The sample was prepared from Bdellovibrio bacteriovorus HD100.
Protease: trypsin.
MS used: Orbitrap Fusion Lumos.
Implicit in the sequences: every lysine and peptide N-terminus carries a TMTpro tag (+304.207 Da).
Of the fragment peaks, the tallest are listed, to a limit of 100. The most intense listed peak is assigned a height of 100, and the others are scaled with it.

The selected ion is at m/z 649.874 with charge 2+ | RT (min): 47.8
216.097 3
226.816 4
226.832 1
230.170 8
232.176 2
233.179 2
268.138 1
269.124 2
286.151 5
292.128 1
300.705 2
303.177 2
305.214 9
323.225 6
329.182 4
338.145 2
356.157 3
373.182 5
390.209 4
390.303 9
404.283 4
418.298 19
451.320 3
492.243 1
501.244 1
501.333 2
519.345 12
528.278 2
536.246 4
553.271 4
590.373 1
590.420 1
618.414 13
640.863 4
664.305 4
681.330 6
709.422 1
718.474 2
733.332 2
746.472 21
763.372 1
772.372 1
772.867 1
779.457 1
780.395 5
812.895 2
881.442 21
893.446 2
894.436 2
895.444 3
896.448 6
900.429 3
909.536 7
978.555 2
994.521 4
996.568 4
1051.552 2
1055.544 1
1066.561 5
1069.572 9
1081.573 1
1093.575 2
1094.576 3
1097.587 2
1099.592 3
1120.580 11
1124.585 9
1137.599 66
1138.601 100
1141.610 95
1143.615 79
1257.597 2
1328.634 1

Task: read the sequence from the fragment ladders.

The neutral mass of the precursor (m/z 649.874, 2+) is 1297.733 Da.

y ladder (C-terminus first), start = water + proton (19.018):
y2 303.177: +284.159 = possibly Q + R (order not shown)
y3 390.209: +87.032 = S
y4 553.271: +163.062 = Y
y5 681.330: +128.059 = Q
y6 780.395: +99.065 = V
y7 881.442: +101.047 = T
From the last y ion to the whole peptide (MH+): 417.30 = L/I with the terminal +304.21

b ions, from the N-terminus, starting at a proton (1.007):
b1 418.298: +417.291 = L/I with the terminal +304.21
b2 519.345: +101.047 = T
b3 618.414: +99.069 = V
b4 746.472: +128.058 = Q
b5 909.536: +163.064 = Y
b6 996.568: +87.032 = S
(MH+ - H2O) less the final b ion: 284.16 = possibly Q + R (order not shown)

Reading, N- to C-terminus: LTVQYS[gap 284.159] (unresolved stretches are given as masses). Leu and Ile weigh the same, so both are written L.

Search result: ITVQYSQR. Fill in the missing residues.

284.159: QR, 284.160 by calculation
The whole peptide comes to 1297.731 Da, against 1297.733 measured.

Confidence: confident, 99%
Ions assigned: 881.442 y7 | 746.472 b4 | 418.298 b1 | 618.414 b3 | 519.345 b2 | 390.303 a1 | 305.214 whole tag | 909.536 b5 | 681.330 y5 | 780.395 y6 | 373.182 y3-NH3 | 286.151 y2-NH3 | 664.305 y5-NH3 | 553.271 y4 | 640.863 precursor-H2O 2+ | 329.182 int(TVQ) | 390.209 y3 | 996.568 b6 | 536.246 y4-NH3 | 303.177 y2 | 501.333 b2-H2O | 718.474 a4 | 978.555 b6-H2O | 590.420 a3 | 268.138 y4-H2O 2+ | 492.243 int(TVQY) | 763.372 y6-NH3